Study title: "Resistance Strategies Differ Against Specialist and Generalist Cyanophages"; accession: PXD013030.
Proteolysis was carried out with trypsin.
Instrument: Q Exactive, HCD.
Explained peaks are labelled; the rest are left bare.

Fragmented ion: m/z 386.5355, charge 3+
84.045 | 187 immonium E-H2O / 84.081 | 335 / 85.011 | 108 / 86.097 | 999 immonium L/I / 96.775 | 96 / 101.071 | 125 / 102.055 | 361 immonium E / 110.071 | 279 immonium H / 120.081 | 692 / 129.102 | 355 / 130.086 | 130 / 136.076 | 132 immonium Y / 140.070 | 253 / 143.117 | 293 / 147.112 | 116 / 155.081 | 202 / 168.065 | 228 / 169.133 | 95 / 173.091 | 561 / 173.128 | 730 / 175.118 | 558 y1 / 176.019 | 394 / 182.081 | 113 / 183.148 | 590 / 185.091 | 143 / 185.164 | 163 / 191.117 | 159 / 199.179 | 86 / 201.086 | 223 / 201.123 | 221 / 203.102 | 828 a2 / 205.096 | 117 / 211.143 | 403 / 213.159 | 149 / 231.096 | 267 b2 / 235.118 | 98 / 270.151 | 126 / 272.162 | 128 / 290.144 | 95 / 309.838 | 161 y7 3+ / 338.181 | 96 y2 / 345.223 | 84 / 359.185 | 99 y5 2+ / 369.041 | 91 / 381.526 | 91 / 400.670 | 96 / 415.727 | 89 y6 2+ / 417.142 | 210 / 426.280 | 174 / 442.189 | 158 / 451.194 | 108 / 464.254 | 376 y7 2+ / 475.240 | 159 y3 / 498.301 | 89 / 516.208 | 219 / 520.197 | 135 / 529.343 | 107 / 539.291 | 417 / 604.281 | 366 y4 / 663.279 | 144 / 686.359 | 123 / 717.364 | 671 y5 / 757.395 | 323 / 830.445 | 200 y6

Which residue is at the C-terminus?
R (arginine).

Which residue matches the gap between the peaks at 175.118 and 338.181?
gap=163.063; residue=tyrosine (Y); residue mass=163.063

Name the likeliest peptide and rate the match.
TEPLIEHYR - 0.99